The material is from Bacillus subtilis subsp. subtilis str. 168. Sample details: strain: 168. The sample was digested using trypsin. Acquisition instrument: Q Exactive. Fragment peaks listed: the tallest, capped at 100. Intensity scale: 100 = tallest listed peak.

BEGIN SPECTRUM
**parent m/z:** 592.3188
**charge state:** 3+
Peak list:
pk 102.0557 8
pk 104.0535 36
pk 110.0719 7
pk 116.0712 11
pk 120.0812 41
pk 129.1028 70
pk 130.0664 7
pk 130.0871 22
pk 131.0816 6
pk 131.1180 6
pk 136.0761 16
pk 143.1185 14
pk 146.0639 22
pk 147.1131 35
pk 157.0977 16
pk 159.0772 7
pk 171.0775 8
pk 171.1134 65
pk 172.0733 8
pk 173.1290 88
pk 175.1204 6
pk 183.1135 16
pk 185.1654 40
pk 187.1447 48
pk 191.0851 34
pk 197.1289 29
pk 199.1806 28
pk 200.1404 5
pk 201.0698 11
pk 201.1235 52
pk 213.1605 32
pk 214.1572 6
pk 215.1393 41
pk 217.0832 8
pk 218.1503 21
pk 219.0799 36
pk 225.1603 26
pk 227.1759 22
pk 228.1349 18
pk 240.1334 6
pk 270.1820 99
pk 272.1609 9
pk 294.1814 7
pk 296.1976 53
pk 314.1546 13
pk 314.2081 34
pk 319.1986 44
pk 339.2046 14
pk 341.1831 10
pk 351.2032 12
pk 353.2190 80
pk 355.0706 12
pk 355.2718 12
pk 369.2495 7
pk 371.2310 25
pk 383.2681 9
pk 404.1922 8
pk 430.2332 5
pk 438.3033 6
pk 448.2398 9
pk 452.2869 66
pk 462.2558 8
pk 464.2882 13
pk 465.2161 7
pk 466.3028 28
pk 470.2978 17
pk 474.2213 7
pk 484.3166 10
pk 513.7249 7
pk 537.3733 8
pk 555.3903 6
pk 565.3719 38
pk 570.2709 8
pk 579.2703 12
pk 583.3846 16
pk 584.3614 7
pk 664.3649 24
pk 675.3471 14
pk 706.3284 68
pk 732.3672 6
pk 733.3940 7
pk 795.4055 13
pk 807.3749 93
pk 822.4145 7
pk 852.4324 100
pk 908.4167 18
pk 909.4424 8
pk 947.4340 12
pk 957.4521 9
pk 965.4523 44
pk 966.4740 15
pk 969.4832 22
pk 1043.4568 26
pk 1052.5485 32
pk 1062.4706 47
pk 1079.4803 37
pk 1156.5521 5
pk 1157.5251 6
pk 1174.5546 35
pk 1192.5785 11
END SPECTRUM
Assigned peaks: no ion series assigned
Rank 1: unidentified